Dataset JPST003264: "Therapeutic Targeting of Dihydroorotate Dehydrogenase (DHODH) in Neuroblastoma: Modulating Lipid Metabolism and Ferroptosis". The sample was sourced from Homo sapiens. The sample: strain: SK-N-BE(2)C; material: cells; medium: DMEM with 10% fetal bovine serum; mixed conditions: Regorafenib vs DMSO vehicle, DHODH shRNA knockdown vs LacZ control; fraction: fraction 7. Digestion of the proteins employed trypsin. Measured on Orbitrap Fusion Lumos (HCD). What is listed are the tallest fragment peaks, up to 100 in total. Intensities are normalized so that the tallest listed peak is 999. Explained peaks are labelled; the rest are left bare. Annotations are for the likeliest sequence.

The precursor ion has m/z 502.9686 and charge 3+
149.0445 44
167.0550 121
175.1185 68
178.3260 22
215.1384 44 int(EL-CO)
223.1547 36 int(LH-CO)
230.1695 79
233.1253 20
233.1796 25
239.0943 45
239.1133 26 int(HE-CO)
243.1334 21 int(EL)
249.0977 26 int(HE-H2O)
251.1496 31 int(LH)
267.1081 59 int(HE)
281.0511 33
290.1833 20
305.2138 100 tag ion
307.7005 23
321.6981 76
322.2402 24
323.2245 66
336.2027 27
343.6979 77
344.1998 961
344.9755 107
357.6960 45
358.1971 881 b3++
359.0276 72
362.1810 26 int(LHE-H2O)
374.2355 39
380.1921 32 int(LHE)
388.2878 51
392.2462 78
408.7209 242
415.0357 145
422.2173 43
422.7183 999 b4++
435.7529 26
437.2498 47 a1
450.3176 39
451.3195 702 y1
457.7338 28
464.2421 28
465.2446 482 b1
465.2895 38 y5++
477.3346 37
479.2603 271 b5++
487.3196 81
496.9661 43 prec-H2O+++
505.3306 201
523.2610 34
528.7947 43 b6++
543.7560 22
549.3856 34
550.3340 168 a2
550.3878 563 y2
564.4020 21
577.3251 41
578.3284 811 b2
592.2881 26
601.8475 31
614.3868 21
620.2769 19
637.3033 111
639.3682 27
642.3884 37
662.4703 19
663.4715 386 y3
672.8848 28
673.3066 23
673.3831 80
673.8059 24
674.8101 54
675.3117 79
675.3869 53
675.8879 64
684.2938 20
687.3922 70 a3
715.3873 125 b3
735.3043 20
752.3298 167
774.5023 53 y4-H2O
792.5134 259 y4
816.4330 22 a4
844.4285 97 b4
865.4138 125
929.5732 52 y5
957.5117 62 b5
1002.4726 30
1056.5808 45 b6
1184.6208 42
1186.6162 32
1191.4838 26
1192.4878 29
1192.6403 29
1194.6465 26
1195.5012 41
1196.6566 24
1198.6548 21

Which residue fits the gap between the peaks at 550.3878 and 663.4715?
gap=113.0837; residue=leucine or isoleucine (L/I); residue mass=113.0841

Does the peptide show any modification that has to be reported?
Yes, list a TMTpro tag on the N-terminus, carbamidomethylation on C1 and a TMTpro tag on K7.

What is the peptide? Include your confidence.
[TMTpro]-C[Carbamidomethyl]LHELVK[TMTpro]
Estimated confidence: secure

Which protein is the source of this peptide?
Chitobiosyldiphosphodolichol beta-mannosyltransferase (ALG1, Q9BT22), residues 396 to 402; it is shared, with other genes numbering 1.

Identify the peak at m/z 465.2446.
Peak at m/z 465.2446, assigned b1: the first residue (C), charge 1+.

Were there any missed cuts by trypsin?
There are none.